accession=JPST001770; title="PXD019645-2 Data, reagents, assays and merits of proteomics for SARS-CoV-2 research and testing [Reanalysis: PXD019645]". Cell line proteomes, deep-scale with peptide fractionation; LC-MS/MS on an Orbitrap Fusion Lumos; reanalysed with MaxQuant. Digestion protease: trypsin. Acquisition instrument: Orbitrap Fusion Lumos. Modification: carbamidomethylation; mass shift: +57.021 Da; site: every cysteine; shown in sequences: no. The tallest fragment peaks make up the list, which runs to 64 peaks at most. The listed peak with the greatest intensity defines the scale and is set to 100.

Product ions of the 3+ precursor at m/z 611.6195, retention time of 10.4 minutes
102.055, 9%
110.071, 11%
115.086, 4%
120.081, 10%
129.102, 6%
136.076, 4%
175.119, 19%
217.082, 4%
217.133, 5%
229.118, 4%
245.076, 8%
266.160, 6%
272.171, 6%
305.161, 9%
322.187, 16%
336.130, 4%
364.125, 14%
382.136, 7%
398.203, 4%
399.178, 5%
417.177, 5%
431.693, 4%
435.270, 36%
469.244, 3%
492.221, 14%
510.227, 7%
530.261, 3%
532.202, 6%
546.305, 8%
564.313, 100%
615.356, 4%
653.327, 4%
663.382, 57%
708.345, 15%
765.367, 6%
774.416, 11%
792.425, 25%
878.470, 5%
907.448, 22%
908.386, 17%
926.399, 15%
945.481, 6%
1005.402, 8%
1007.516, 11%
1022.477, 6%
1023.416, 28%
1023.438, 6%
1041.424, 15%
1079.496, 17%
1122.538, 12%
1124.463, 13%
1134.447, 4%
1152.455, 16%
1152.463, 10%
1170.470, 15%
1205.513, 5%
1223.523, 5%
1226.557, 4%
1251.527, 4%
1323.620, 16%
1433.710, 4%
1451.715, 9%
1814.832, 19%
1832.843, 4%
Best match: EDHKPFGDDEVELFR, probability 0.99
Modifications: none | Molecular formula: C81H117N21O28 | Theoretical neutral mass: 1831.8377 Da | Precursor error: -0.6 ppm | Share of listed intensity explained: 76% | Bond coverage: 13 of 14 | Residues whose order the peaks leave open: E1-D2
What each peak is:
a1	102.055
Imm-H	110.071
Imm-F	120.081
y1	175.119
a2	217.082
internal EV	229.118
b2	245.076
internal HK	266.160
y2-17	305.161
y2	322.187
b3-18	364.125
b3	382.136
internal PFGD	417.177
y3	435.270
b4-18	492.221
b4	510.227
y13(3+)	530.261
internal PFGDD	532.202
y4-18	546.305
y4	564.313
y5	663.382
y6-18	774.416
y6	792.425
y7	907.448
b8-18	908.386
b8	926.399
y8	1022.477
b9-18	1023.416
b9	1041.424
y9	1079.496
b10-18	1152.463
b10	1170.470
y10	1226.557
b11-18	1251.527
y11	1323.620
y12-18	1433.710
y12	1451.715
parent	1832.843